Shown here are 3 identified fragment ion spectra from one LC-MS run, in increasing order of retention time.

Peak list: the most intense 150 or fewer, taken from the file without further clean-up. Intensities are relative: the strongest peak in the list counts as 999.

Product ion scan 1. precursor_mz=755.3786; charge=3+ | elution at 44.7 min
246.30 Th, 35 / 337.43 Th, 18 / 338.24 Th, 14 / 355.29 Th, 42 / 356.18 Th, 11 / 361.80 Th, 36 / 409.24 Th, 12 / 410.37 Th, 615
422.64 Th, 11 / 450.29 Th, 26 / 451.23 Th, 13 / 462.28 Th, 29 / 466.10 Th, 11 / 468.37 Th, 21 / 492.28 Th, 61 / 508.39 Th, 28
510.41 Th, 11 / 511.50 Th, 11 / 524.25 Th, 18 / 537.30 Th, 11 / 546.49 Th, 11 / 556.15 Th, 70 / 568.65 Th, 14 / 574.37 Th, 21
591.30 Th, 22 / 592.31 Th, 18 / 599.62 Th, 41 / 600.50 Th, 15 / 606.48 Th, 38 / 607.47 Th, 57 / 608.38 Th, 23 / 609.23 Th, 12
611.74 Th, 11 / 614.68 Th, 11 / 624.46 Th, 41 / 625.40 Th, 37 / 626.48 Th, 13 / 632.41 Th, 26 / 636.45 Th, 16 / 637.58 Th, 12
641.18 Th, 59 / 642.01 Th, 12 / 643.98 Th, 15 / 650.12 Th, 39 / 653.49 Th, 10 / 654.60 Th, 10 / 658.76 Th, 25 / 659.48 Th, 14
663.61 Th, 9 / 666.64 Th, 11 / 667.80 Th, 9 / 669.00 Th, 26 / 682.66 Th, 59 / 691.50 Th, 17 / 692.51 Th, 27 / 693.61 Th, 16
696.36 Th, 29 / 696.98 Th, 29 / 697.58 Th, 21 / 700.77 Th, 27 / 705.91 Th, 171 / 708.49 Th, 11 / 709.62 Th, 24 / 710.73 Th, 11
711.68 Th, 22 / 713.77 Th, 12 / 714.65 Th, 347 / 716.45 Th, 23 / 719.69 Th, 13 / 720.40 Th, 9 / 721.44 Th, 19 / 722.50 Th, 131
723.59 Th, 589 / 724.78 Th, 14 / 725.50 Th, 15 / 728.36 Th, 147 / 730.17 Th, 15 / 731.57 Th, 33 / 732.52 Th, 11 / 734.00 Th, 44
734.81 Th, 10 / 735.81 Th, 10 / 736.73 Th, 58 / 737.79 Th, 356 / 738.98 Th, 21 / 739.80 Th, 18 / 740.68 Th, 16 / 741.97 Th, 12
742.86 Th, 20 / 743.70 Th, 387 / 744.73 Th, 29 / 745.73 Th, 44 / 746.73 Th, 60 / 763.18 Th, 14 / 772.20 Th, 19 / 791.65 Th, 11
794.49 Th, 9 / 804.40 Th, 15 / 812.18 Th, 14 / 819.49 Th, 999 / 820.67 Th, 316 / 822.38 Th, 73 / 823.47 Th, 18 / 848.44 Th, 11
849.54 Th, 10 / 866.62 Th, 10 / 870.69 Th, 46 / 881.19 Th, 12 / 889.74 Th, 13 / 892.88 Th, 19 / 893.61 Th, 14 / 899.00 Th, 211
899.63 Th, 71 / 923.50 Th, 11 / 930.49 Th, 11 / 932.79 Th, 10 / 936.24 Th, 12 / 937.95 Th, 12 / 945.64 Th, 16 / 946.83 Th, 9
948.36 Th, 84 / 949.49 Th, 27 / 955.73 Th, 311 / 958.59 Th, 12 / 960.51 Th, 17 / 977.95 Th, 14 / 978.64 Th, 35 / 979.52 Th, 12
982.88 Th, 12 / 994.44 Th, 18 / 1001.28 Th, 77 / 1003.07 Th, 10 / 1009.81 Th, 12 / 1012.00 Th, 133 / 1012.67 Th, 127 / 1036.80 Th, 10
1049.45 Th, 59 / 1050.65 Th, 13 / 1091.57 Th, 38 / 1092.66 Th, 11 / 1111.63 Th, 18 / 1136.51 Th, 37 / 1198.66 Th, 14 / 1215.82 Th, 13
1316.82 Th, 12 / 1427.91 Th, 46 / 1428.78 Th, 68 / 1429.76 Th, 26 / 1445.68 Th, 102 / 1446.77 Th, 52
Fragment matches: y2 +AR 246.30; y4 +SE 462.28; y6 +PY 722.50; y7 +P 819.49; y7 2+ 410.37; y8 +E 948.36; y9 +T 1049.45; y10 +S 1136.51; y15 2+ 870.69; y16 2+ +G 899.00; y17 2+ +I 955.73; y18 2+ +I 1012.00; b3 +QLI 355.29; b4 +I 468.37; b6 +GV 624.46; b13 1445.68; b13 2+ 723.59; b4-H2O 450.29; b5-NH3 508.39; b6-H2O 606.48; b13-H2O 2+ 714.65; b3 isotope 356.18; y8 isotope 949.49; y9 isotope 1050.65; b13 isotope 1446.77
Best match: QLIIGVNKM[+15.9949]DSTEPPYSEAR (confidence 0.99)
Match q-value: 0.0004 | Measured neutral mass: 2263.114 Da

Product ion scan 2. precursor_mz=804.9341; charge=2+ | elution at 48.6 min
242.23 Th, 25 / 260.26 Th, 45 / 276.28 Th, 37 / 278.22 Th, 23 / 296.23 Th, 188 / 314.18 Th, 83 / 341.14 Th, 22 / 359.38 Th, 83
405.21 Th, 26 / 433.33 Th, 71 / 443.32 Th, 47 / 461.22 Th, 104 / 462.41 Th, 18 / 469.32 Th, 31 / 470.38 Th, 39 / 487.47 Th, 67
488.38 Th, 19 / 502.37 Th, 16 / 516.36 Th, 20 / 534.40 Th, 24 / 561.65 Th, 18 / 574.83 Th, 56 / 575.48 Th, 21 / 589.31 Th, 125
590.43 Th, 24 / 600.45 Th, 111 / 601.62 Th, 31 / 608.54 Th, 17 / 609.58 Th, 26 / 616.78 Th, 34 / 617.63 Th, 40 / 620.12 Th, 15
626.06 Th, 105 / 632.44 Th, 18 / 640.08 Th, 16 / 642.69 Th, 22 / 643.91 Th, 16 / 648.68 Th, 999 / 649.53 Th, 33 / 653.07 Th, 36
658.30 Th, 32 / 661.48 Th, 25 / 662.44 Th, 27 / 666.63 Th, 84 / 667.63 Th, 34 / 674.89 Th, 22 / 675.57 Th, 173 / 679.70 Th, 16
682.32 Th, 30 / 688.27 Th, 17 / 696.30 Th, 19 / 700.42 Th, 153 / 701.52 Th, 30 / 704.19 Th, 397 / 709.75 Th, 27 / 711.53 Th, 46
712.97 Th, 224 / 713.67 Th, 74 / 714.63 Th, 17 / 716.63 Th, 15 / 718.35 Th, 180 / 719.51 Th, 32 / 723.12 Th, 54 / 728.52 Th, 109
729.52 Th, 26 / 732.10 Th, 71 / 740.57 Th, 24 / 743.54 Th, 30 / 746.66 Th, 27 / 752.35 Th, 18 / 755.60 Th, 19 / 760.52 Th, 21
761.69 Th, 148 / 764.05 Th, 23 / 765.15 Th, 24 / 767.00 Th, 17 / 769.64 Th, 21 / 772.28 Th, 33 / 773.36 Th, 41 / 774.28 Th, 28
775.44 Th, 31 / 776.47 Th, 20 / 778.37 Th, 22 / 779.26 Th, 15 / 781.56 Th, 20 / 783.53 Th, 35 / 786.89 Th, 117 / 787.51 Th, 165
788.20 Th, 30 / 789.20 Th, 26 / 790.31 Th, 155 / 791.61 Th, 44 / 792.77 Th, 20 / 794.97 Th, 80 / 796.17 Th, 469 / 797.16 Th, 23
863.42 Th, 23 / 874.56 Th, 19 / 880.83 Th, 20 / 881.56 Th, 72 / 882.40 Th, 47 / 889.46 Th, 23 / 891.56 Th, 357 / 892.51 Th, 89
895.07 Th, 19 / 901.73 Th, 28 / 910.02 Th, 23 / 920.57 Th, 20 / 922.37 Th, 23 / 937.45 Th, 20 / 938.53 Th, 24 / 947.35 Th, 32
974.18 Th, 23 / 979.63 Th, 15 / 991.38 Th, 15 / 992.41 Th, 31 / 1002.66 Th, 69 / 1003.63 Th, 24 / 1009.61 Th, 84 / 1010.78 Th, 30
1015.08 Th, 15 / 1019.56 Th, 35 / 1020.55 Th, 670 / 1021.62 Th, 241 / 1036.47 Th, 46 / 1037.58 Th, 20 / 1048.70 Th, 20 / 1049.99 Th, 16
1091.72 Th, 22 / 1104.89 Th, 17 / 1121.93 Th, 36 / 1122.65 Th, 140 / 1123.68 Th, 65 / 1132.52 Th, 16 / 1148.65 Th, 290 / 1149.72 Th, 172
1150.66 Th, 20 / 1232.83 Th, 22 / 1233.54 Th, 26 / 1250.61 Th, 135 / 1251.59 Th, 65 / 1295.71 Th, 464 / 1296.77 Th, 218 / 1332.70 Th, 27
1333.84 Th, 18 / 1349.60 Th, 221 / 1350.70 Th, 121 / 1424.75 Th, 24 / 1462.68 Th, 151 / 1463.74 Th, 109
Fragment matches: y2 +IK 260.26; y3 +V 359.38; y4 +Q 487.47; y5 +L 600.45; y6 +Q 728.52; y7 +Y 891.56; y8 +E 1020.55; y9 +K 1148.65; y10 +F 1295.71; y10 2+ 648.68; y11 +E 1424.75; y11 2+ 712.97; y12 2+ +P 761.69; b3 +SPE 314.18; b4 +F 461.22; b5 +K 589.31; b6 +E 718.35; b9 +YQL 1122.65; b10 +Q 1250.61; b10 2+ 626.06; b11 +V 1349.60; b11 2+ 675.57; b12 +I 1462.68; y2-H2O 242.23; y4-H2O 469.32; y4-NH3 470.38; y6-NH3 711.53; b3-H2O 296.23; b6-H2O 700.42; b7-H2O 863.42; b8-NH3 992.41; b10-NH3 1233.54; b11-NH3 1332.70; prec-H2O 2+ 796.17; b4 isotope 462.41; y4 isotope 488.38; b5 isotope 590.43; y5 isotope 601.62; b6-H2O isotope 701.52; b6 isotope 719.51; y6 isotope 729.52; y7 isotope 892.51; y8 isotope 1021.62; b9 isotope 1123.68; y9 isotope 1149.72; b10 isotope 1251.59; y10 isotope 1296.77; b11-NH3 isotope 1333.84; b11 isotope 1350.70; b12 isotope 1463.74
Best match: SPEFKEYQLQVIK (confidence 0.99)
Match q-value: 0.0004 | Measured neutral mass: 1607.854 Da

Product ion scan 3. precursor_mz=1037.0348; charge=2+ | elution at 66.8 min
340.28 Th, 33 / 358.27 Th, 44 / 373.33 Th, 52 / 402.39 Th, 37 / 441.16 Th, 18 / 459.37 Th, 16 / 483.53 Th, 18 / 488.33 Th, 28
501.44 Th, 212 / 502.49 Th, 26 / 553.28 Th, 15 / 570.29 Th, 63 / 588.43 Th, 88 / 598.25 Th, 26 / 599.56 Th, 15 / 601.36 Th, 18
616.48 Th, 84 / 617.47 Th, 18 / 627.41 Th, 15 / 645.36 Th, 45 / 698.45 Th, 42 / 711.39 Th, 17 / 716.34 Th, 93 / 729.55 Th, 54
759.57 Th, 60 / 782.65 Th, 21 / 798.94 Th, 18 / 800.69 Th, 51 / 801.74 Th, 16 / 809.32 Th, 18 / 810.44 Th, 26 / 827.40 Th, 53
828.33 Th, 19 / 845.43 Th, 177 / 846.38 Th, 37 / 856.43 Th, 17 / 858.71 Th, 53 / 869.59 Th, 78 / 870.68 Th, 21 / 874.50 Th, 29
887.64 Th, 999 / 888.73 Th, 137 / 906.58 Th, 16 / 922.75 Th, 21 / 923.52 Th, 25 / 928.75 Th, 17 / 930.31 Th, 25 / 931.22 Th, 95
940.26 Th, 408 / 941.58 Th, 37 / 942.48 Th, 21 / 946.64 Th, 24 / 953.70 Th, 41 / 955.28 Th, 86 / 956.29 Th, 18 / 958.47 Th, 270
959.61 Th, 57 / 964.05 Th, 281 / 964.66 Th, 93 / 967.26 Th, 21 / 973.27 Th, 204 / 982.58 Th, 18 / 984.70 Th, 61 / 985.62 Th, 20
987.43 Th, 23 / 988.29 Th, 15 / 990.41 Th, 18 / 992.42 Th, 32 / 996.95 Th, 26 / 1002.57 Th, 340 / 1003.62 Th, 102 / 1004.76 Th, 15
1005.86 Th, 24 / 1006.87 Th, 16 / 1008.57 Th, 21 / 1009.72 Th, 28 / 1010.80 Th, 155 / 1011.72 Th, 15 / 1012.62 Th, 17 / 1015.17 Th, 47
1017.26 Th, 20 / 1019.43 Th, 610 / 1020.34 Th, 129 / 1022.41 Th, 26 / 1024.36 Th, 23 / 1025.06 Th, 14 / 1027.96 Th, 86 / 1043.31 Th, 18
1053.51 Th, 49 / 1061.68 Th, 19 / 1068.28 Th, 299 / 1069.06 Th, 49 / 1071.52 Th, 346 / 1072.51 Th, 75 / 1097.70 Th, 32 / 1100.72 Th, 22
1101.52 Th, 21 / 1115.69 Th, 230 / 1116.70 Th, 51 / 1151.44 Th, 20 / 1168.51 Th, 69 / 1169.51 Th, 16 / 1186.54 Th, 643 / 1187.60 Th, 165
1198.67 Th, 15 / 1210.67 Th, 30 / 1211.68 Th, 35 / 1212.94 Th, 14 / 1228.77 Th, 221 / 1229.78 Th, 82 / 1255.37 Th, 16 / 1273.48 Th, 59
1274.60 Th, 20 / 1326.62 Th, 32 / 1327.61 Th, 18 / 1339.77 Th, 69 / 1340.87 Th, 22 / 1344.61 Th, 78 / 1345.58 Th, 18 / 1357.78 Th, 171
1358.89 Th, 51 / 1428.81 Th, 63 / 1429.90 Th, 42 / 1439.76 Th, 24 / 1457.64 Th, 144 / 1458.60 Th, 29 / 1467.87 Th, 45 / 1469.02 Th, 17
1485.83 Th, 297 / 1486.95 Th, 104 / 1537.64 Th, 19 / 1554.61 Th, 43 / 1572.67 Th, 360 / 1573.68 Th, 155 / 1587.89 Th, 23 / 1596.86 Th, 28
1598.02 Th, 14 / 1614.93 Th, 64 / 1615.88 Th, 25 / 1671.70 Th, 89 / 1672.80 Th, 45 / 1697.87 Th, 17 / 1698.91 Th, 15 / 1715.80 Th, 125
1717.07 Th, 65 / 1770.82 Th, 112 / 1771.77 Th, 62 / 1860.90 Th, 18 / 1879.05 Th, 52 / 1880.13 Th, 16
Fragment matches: y3 +VRK 402.39; y4 +V 501.44; y5 +D 616.48; y6 +L 729.55; y8 +SA 887.64; y9 +D 1002.57; y10 +I 1115.69; y11 +L 1228.77; y12 +E 1357.78; y13 +A 1428.81; y14 +G 1485.83; y15 +E 1614.93; y16 +T 1715.80; y17 +Y 1879.05; y17 2+ 940.26; y18 2+ +H 1008.57; b3 +GHY 358.27; b5 +TE 588.43; b6 +G 645.36; b7 +A 716.34; b8 +E 845.43; b9 +L 958.47; b10 +I 1071.52; b11 +D 1186.54; b12 +S 1273.48; b13 +A 1344.61; b14 +L 1457.64; b15 +D 1572.67; b16 +V 1671.70; b17 +V 1770.82; b18 2+ +R 964.05; y8-H2O 869.59; y10-H2O 1097.70; y11-H2O 1210.67; y11-NH3 1211.68; y12-H2O 1339.77; y14-H2O 1467.87; y15-H2O 1596.86; y17-H2O 2+ 931.22; b3-H2O 340.28; b5-H2O 570.29; b7-H2O 698.45; b8-H2O 827.40; b10-H2O 1053.51; b11-H2O 1168.51; b13-H2O 1326.62; b14-H2O 1439.76; prec-H2O 2+ 1027.96; y4 isotope 502.49; y5 isotope 617.47; b8-H2O isotope 828.33; b8 isotope 846.38; y8-H2O isotope 870.68; y8 isotope 888.73; b9 isotope 959.61; y9 isotope 1003.62; b10 isotope 1072.51; y10 isotope 1116.70; b11-H2O isotope 1169.51; b11 isotope 1187.60; y11 isotope 1229.78; b12 isotope 1274.60; b13-H2O isotope 1327.61; y12-H2O isotope 1340.87; b13 isotope 1345.58; y12 isotope 1358.89; y13 isotope 1429.90; b14 isotope 1458.60; y14-H2O isotope 1469.02; y14 isotope 1486.95; b15 isotope 1573.68; y15-H2O isotope 1598.02; y15 isotope 1615.88; b16 isotope 1672.80; b17 isotope 1771.77; y17 isotope 1880.13
Best match: GHYTEGAELIDSALDVVRK (confidence 0.99)
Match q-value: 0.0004 | Measured neutral mass: 2072.055 Da

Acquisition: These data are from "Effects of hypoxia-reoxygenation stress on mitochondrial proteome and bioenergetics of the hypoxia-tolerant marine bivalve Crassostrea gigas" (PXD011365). Organism: Magallana gigas. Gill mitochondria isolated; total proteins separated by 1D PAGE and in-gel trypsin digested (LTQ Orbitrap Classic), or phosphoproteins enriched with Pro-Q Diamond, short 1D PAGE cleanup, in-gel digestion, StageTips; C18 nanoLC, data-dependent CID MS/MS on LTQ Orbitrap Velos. Conditions of this sample: material: gill mitochondria. Cleavage enzyme: trypsin. Ion dissociation was performed by CID. Fragment tolerance: 0.5 m/z.